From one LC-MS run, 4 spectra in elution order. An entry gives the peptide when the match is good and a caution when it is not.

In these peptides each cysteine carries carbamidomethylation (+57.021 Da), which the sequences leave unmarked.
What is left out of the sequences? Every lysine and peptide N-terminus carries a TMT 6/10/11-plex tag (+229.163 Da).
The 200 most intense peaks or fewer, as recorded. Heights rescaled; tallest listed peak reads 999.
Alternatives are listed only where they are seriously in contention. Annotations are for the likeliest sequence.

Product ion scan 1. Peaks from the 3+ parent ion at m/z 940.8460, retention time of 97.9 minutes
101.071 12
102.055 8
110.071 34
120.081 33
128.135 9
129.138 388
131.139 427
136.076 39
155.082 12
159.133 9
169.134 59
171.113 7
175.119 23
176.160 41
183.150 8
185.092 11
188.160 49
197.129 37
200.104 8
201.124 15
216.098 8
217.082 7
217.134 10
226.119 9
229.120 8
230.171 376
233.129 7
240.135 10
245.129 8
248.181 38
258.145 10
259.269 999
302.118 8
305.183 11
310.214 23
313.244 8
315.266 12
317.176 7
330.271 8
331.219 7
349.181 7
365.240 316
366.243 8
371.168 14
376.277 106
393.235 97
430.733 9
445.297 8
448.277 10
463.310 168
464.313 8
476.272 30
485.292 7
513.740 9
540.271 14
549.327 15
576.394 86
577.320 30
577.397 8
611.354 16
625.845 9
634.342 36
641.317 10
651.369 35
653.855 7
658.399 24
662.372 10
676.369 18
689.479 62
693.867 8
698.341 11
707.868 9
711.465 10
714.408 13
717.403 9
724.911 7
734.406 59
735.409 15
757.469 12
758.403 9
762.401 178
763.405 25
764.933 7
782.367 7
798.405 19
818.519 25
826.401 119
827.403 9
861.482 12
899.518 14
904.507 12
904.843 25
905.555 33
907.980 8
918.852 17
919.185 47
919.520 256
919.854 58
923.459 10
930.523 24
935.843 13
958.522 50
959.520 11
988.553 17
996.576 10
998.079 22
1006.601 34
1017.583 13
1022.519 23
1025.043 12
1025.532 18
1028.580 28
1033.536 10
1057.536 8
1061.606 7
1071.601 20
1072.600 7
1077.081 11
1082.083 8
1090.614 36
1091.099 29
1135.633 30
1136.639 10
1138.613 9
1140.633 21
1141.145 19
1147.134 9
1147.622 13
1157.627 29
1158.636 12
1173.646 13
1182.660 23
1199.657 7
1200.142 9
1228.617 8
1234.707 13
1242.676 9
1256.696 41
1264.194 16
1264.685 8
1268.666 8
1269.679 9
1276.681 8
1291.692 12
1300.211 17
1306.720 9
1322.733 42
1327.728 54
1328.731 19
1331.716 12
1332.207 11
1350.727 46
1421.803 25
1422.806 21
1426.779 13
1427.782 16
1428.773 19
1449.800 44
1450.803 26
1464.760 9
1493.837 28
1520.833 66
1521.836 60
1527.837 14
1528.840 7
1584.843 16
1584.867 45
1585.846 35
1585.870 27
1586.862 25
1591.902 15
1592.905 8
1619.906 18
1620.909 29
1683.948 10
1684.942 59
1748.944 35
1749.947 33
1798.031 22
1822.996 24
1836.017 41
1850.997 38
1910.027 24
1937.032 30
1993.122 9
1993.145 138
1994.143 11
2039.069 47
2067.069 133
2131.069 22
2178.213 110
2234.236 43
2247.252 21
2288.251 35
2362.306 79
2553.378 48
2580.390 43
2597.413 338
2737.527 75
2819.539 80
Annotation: no ion series assigned
Top hit: unassigned

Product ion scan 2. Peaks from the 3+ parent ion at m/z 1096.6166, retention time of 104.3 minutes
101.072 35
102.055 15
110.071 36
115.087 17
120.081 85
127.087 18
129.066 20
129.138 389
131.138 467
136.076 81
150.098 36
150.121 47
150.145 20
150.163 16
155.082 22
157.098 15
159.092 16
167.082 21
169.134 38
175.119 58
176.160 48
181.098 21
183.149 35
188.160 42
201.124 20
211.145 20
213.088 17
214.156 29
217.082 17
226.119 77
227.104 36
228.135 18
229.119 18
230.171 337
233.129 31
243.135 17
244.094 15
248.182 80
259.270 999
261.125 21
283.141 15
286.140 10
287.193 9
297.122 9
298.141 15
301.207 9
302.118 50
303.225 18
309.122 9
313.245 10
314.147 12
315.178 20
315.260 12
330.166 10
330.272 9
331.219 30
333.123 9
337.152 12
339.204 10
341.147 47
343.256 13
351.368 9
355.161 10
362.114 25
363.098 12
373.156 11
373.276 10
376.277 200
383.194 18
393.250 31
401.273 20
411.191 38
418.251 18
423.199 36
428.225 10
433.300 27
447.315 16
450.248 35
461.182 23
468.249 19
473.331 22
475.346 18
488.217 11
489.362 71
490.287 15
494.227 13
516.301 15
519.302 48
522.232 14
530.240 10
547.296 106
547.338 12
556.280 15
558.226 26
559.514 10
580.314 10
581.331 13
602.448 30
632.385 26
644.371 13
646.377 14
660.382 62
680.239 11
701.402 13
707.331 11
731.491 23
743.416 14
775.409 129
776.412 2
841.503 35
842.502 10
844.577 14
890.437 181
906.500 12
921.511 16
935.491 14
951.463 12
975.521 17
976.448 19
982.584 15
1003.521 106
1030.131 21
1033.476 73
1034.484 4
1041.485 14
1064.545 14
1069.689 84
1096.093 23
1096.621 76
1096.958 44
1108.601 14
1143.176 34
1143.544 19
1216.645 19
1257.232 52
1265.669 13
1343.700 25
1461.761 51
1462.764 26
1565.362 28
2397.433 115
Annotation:
m/z 376.28: y1 +K
m/z 489.36: y2 +L
m/z 602.45: y3 +I
m/z 731.49: y4 +E
m/z 844.58: y5 +L
m/z 1069.69: y7 +PQ
m/z 1143.18: y17 2+
m/z 1257.23: y19 2+ +DI
m/z 331.22: b1 +T
m/z 418.25: b2 +S
m/z 547.30: b3 +E
m/z 660.38: b4 +L
m/z 775.41: b5 +N[Deamidated]
m/z 890.44: b6 +D
m/z 1003.52: b7 +I
m/z 1343.70: b21 2+
m/z 303.23: a1
m/z 519.30: a3
m/z 632.39: a4
m/z 975.52: a7
m/z 1096.62: prec 3+
m/z 330.17: int. SEL
m/z 339.20: int. PQL
m/z 468.25: int. PQLE
m/z 581.33: int. PQLEI
m/z 101.07: imm Q
m/z 102.06: imm E
m/z 120.08: imm F
m/z 136.08: imm Y
m/z 230.17: whole tag
m/z 129.14: reporter
m/z 131.14: reporter
m/z 776.41: b5 13C
m/z 1096.96: prec 3+ 13C
Top hit: TSELN[Deamidated]DIPEN[Deamidated]FIVRPYVPQLEILK, 75%; TSELN[Deamidated]DIPENFIVRPYVPQLEILK as its M+1 isotope, 20%
Either deamidation, or the instrument picked a heavier isotope.

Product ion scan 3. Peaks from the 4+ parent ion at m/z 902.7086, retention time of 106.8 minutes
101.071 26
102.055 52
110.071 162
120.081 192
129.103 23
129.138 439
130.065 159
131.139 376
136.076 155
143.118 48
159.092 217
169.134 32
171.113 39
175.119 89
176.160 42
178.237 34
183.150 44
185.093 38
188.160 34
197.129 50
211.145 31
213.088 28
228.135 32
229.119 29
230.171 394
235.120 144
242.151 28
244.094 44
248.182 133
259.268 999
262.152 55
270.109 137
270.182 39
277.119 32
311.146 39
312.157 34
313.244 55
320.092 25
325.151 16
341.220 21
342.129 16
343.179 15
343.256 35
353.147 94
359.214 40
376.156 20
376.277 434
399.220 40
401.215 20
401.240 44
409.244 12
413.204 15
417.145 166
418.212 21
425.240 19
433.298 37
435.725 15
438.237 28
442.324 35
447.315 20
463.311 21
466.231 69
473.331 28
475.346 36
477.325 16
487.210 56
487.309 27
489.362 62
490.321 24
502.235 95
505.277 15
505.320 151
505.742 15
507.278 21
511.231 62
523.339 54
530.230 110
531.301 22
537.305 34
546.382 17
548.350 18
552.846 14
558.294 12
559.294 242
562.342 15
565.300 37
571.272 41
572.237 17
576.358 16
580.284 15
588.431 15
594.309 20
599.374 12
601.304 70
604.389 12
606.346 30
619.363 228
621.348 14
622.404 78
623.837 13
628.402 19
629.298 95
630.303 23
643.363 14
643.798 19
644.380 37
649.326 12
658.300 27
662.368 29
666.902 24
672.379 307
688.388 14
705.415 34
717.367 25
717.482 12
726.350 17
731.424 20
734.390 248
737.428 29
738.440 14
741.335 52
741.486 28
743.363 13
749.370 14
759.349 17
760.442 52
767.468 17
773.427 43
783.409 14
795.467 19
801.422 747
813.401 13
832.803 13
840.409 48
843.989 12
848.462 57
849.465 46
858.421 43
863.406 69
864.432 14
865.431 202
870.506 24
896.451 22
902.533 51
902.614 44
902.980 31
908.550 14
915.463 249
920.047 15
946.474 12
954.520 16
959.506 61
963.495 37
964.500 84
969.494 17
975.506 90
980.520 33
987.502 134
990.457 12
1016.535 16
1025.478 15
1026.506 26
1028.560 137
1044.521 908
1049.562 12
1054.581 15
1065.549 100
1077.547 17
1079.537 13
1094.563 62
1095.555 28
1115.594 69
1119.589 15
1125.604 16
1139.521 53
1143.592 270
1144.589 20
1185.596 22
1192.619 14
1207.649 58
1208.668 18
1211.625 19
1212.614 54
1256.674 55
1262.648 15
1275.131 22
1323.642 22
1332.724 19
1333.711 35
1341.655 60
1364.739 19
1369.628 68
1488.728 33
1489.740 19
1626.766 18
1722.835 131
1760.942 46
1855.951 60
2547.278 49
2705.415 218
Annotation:
m/z 376.28: y1 +K
m/z 505.32: y2 +E
m/z 619.36: y3 +N
m/z 734.39: y4 +N[Deamidated]
m/z 865.43: y5 +M
m/z 964.50: y6 +V
m/z 1065.55: y7 +T
m/z 1212.61: y8 +F
m/z 1341.66: y9 +E
m/z 1488.73: y10 +F
m/z 813.40: y11 2+ +H
m/z 1722.84: y12 +P
m/z 359.21: b1 +E
m/z 559.29: b3 +EA
m/z 672.38: b4 +L
m/z 801.42: b5 +E
m/z 987.50: b6 +W
m/z 1044.52: b7 +G
m/z 1143.59: b8 +V
m/z 1256.67: b9 +L
m/z 487.31: y2-H2O
m/z 717.37: y4-NH3
m/z 1323.64: y9-H2O
m/z 783.41: b5-H2O
m/z 969.49: b6-H2O
m/z 1026.51: b7-H2O
m/z 531.30: a3
m/z 644.38: a4
m/z 773.43: a5
m/z 959.51: a6
m/z 1115.59: a8
m/z 169.13: int. VP-CO
m/z 183.15: int. LP-CO
m/z 197.13: int. VP
m/z 211.15: int. LP
m/z 235.12: int. PH
m/z 244.09: int. NE
m/z 270.11: int. PGD
m/z 270.18: int. GVL
m/z 277.12: int. FE
m/z 320.09: int. GDM[Oxidation]
m/z 343.18: int. WGV
m/z 376.16: int. DM[Oxidation]I
m/z 417.15: int. PGDM[Oxidation]
m/z 511.23: int. PHFE
m/z 530.23: int. PGDM[Oxidation]I
m/z 629.30: int. PGDM[Oxidation]IV
m/z 658.30: int. PHFEF
m/z 759.35: int. PHFEFT
m/z 102.06: imm E
m/z 110.07: imm H
m/z 120.08: imm F
m/z 159.09: imm W
m/z 230.17: whole tag
m/z 129.14: reporter
m/z 131.14: reporter
m/z 630.30: int. PGDM[Oxidation]IV 13C
m/z 1144.59: b8 13C
m/z 1489.74: y10 13C
Top hit: EEALEWGVLPGDM[Oxidation]IVPHFEFTVMN[Deamidated]NEK as its M+1 isotope, 90%

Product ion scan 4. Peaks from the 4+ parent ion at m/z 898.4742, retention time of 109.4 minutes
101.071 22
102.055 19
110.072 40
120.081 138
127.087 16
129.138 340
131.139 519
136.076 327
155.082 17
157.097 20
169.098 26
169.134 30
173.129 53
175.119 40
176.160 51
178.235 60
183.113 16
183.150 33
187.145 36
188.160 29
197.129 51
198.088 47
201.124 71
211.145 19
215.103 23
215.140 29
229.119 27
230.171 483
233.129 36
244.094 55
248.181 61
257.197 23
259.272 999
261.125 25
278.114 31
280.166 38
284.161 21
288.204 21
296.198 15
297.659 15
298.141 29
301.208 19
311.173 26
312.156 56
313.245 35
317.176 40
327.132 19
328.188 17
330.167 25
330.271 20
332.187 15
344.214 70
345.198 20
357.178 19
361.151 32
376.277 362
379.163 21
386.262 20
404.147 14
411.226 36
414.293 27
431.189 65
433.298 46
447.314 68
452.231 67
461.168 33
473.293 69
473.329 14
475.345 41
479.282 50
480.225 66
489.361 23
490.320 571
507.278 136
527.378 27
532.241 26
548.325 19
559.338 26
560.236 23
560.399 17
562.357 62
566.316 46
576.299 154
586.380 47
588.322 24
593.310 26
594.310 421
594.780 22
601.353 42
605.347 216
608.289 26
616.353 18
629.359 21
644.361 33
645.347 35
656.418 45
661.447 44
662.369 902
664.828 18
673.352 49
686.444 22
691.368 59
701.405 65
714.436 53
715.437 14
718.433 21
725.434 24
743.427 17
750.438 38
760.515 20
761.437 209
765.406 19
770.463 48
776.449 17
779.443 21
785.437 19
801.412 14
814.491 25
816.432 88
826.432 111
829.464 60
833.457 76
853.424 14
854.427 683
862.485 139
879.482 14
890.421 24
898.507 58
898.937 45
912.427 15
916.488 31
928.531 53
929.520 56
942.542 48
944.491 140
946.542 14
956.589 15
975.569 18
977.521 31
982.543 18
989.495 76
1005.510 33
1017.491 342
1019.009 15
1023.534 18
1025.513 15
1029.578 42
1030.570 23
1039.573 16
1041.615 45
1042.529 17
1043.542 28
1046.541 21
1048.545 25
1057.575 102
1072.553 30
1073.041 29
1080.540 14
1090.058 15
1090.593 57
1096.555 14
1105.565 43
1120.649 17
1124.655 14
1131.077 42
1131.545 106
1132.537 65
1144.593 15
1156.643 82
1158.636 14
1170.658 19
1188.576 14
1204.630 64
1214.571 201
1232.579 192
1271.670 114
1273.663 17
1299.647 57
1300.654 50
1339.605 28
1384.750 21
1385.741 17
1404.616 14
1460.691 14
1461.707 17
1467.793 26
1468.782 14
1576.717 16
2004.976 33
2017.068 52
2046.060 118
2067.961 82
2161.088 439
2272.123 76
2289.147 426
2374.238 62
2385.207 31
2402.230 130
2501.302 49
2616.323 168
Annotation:
m/z 376.28: y1 +K
m/z 490.32: y2 +N
m/z 605.35: y3 +N[Deamidated]
m/z 662.37: y4 +G
m/z 761.44: y5 +V
m/z 862.49: y6 +T
m/z 975.57: y7 +L
m/z 1090.59: y8 +D
m/z 344.21: b1 +N
m/z 507.28: b2 +Y
m/z 594.31: b3 +S
m/z 691.37: b4 +P
m/z 854.43: b5 +Y
m/z 1017.49: b6 +Y
m/z 1232.58: b8 +NT
m/z 1460.69: b10 +ID
m/z 2046.06: b13 +DLK
m/z 1023.53: b13 2+
m/z 2161.09: b14 +D
m/z 2289.15: b15 +Q
m/z 2402.23: b16 +I
m/z 2501.30: b17 +V
m/z 2616.32: b18 +D
m/z 473.29: y2-NH3
m/z 588.32: y3-NH3
m/z 644.36: y4-H2O
m/z 645.35: y4-NH3
m/z 576.30: b3-H2O
m/z 673.35: b4-H2O
m/z 1214.57: b8-H2O
m/z 2272.12: b15-NH3
m/z 2385.21: b16-NH3
m/z 479.28: a2
m/z 566.32: a3
m/z 826.43: a5
m/z 989.50: a6
m/z 2374.24: a16
m/z 157.10: int. VG
m/z 173.13: int. TV-CO
m/z 183.11: int. TV-H2O
m/z 187.15: int. TI-CO
m/z 197.13: int. TI-H2O
m/z 201.12: int. TV
m/z 215.10: int. VD
m/z 215.14: int. TI
m/z 229.12: int. ID
m/z 233.13: int. PY-CO
m/z 244.09: int. DQ
m/z 261.13: int. PY
m/z 278.11: int. YN
m/z 312.16: int. TID-H2O
m/z 327.13: int. YY
m/z 328.19: int. IVD
m/z 330.17: int. TID
m/z 357.18: int. DQI
m/z 361.15: int. YNT-H2O
m/z 379.16: int. YNT
m/z 586.38: int. DLK
m/z 601.35: int. KDQ
m/z 701.41: int. DDLK
m/z 714.44: int. LKDQ
m/z 101.07: imm Q
m/z 136.08: imm Y
m/z 230.17: whole tag
m/z 129.14: reporter
m/z 131.14: reporter
m/z 715.44: int. LKDQ 13C
Top hit: NYSPYYNTIDDLKDQIVDLTVGN[Deamidated]NK, 99%

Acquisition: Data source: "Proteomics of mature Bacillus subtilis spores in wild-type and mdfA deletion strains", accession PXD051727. The sample under study is from Bacillus subtilis PY79. Experimental condition: strain: PY79; material: mature spores; extract: high pH reversed-phase peptide fraction; fraction: 4. The protein sample was treated with trypsin for digestion. Instrument: Orbitrap Fusion.